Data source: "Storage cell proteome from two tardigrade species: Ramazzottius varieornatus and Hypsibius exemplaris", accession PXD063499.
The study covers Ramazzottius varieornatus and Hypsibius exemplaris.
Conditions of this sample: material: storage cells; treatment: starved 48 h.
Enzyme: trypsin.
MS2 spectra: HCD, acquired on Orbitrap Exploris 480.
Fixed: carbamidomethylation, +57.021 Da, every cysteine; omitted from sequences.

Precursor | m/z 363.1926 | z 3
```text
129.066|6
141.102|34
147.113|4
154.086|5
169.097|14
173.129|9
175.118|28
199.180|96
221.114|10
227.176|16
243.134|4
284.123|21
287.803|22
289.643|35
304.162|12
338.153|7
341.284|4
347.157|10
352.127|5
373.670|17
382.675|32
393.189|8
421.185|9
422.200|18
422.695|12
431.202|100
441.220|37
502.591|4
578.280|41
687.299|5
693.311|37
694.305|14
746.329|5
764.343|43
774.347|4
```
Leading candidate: ILPADHHER (firm, 99%)
Mass error: -1.0 ppm | Matched intensity: 89% | Backbone bonds with an ion: 7 of 8 | Protein's organism: Ramazzottius varieornatus | Neutral mass: 1086.556 Da | Order not shown by the fragments: none
Annotation:
* 141.10 = int. PA-CO
* 169.10 = int. PA
* 175.12 = y(1)
* 199.18 = a(2)
* 221.11 = y(3)++
* 227.18 = b(2)
* 284.12 = int. PAD
* 287.80 = y(7)+++
* 289.64 = y(4)++
* 304.16 = y(2)
* 338.15 = y(5)-H2O++
* 347.16 = y(5)++
* 373.67 = y(6)-H2O++
* 382.68 = y(6)++
* 421.19 = int. PADH
* 422.20 = y(7)-H2O++
* 431.20 = y(7)++
* 441.22 = y(3)
* 578.28 = y(4)
* 693.31 = y(5)
* 746.33 = y(6)-H2O
* 764.34 = y(6)